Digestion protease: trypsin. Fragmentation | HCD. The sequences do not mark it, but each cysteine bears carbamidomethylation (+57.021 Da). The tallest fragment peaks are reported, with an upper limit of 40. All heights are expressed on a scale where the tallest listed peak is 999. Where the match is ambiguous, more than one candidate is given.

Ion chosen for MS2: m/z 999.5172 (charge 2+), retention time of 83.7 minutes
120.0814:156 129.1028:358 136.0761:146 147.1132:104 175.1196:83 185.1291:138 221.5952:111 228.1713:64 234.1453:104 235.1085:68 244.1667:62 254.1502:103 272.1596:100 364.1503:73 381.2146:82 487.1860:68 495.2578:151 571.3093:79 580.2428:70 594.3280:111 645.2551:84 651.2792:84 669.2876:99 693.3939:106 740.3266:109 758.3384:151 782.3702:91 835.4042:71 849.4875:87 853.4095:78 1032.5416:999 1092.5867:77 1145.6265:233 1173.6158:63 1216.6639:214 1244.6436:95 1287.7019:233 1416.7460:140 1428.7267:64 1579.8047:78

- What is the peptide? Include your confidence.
  LASFYEAAIPEMESAIKK (confidence 99%)

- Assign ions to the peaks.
  imm(F) at 120.0814; y1-H2O at 129.1028; imm(Y) at 136.0761; y1 at 147.1132; b2 at 185.1291; int. SF at 235.1085; a3 at 244.1667; b3-H2O at 254.1502; b3 at 272.1596; int. YEA at 364.1503; int. PEME at 487.1860; int. PEMESA at 645.2551; b7 at 782.3702; b8-H2O at 835.4042; b8 at 853.4095; y9 at 1032.5416; y10 at 1145.6265; y11 at 1216.6639; y12 at 1287.7019; y13 at 1416.7460; y14 at 1579.8047

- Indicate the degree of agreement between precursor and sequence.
  The mass error is +0.9 ppm, as the calculated m/z is 999.5163.